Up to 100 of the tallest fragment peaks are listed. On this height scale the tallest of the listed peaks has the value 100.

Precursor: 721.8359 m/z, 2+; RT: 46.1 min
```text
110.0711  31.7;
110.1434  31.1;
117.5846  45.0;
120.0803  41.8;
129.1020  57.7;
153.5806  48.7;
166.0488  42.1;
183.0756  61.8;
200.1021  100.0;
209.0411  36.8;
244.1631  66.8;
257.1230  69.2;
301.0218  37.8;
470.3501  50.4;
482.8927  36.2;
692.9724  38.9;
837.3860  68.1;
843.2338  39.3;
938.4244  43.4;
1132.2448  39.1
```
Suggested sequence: AQGFTTGFAC(cam)ASPK
Match probability: 90%
Modified residues: carbamidomethylation on C10
Precursor mass error: -6.1 ppm
Matched intensity: 52%
Bond coverage: 5 of 13
Protein: Glycosyltransferase 2-like domain-containing protein (NITMOv2_3494, A0A0K2GG15)
Protein's organism: Nitrospira moscoviensis
Observed mass: 1441.657 Da
Residues whose order the peaks leave open: A1-Q2, F4-T5, G7-S12, P13-K14
Annotated peaks:
- 120.0803: imm. F
- 129.1020: y1-H2O
- 183.0756: b2-NH3
- 200.1021: b2
- 244.1631: y2
- 257.1230: b3
- 837.3860: y8
- 938.4244: y9

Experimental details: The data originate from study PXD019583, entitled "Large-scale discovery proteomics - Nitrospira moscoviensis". The biological material was derived from Nitrospira moscoviensis. Sample conditions: run type: fraction series; strain: M-1; genome: NZ_CP011801.1; material: cells; medium: NOB mineral salts medium with nitrite; setting: membrane bioreactor, steady state; extract: soluble protein fraction, high pH reversed-phase fractionated; fraction: high pH fraction 5. Digest: trypsin. What were the spectra measured on? Q Exactive.